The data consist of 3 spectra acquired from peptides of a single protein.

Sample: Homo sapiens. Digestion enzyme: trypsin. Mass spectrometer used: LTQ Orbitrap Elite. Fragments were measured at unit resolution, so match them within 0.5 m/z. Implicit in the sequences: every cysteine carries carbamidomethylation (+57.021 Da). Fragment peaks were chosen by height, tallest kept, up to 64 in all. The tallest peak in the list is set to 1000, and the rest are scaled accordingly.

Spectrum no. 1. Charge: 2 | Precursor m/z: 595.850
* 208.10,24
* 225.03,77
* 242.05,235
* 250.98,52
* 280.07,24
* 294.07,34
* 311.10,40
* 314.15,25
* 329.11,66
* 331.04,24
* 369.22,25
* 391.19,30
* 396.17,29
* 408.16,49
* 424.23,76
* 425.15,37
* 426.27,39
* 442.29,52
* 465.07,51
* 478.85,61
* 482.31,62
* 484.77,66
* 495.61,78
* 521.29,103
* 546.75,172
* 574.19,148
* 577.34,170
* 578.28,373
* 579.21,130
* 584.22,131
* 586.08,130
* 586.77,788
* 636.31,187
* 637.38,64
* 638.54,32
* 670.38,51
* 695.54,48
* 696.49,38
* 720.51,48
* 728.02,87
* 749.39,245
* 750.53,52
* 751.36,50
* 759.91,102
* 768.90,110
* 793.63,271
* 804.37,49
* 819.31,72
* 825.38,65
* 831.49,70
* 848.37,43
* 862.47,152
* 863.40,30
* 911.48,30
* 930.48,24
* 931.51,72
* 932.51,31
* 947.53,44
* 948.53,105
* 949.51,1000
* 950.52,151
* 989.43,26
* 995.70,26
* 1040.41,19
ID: IQSLLDIQEK(+4.03)
Probability: 0.99
Marked peaks: 225.03 (b2-NH3+), 242.05 (b2+), 280.07 (y2+), 311.10 (b3-H2O+), 329.11 (b3+), 391.19 (y3-NH3+), 408.16 (y3+), 424.23 (b4-H2O+), 442.29 (b4+), 521.29 (y4+), 586.77 (precursor-H2O++), 636.31 (y5+), 637.38 (y5+ 13C), 670.38 (b6+), 749.39 (y6+), 750.53 (y6+ 13C), 862.47 (y7+), 863.40 (y7+ 13C), 911.48 (b8+), 931.51 (y8-H2O+), 949.51 (y8+), 950.52 (y8+ 13C), 1040.41 (b9+)

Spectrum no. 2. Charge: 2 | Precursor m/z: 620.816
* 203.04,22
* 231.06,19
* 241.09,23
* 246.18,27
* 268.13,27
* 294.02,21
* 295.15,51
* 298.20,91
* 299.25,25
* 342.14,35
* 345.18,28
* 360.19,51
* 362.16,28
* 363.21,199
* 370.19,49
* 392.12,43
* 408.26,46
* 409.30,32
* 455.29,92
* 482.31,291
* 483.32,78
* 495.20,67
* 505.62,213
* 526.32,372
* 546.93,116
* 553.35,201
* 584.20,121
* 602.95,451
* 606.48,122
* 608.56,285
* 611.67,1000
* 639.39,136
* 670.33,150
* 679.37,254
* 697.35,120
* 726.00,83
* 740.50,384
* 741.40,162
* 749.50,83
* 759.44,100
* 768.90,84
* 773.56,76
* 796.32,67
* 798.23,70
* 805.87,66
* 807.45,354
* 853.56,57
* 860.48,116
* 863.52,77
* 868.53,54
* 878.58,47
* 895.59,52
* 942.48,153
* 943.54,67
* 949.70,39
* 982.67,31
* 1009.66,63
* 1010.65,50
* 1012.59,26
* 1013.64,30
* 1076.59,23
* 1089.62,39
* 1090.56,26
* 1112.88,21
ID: EEEITLYPDK(+4.03)
Probability: 0.99
Marked peaks: 231.06 (a2+), 241.09 (b2-H2O+), 345.18 (y3-H2O+), 360.19 (a3+), 363.21 (y3+), 370.19 (b3-H2O+), 526.32 (y4+), 584.20 (b5-H2O+), 611.67 (precursor-H2O++), 639.39 (y5+), 697.35 (b6-H2O+), 740.50 (y6+), 741.40 (y6+ 13C), 853.56 (y7+), 860.48 (b7-H2O+), 878.58 (b7+), 982.67 (y8+)

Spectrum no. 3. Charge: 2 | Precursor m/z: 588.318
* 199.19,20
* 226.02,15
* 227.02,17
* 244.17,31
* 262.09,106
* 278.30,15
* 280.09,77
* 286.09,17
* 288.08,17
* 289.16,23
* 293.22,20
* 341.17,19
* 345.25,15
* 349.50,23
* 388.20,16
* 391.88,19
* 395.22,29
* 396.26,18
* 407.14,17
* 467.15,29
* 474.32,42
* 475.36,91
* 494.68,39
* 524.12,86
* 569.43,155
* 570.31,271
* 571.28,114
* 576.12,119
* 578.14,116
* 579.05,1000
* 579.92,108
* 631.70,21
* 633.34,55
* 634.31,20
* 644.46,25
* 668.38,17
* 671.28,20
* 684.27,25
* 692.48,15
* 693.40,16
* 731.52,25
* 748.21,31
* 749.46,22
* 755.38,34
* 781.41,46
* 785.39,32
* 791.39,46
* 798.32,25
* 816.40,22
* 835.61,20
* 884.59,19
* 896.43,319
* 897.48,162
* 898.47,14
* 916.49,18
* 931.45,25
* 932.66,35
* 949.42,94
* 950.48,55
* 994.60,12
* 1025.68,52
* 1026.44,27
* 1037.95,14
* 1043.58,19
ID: IINYR(+6.02)DDEK(+4.03)
Probability: 0.98
Marked peaks: 199.19 (a2+), 262.09 (y2-H2O+), 280.09 (y2+), 395.22 (y3+), 475.36 (y7++), 579.05 (precursor-H2O++), 781.41 (b6+), 896.43 (b7+), 897.48 (b7+ 13C), 931.45 (y7-H2O+), 949.42 (y7+), 950.48 (y7+ 13C)

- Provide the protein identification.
  Ubiquitin carboxyl-terminal hydrolase 7 (USP7, Q93009).

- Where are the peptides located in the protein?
  IINYRDDEK (140-148), EEEITLYPDK (905-914), IQSLLDIQEK (1024-1033).

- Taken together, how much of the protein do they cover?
  Sequence coverage: 29/1102 residues, 3%.